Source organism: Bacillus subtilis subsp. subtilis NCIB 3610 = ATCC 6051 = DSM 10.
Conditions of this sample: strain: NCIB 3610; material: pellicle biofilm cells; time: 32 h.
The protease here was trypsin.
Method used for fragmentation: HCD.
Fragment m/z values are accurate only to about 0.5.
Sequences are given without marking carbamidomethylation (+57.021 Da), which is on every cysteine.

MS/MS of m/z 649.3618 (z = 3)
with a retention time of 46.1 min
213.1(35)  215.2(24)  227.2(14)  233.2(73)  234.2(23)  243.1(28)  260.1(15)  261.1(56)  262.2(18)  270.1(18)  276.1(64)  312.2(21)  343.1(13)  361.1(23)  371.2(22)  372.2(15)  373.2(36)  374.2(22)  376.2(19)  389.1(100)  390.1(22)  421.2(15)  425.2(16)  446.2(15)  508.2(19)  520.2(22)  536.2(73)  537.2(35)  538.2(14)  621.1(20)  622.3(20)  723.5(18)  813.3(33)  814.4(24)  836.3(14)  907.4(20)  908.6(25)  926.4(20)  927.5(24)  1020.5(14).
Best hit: LEMKPDVILASTKFPEK
Conf.: 99%
Modified residues: none
Elemental formula: C89H148N20O26S
Precursor mass error: +2.1 ppm
Share of listed intensity explained: 28%
Protein: Iron-uptake system-binding protein (feuA, P40409)
Residues: 112-128
Explained peaks:
243.1 → b(2)
261.1 → y(4)++
276.1 → y(2)
373.2 → y(3)
520.2 → y(4) or b(9)++
813.3 → b(7)
836.3 → y(7) or b(15)++
907.4 → y(8)
926.4 → b(8)
1020.5 → y(9)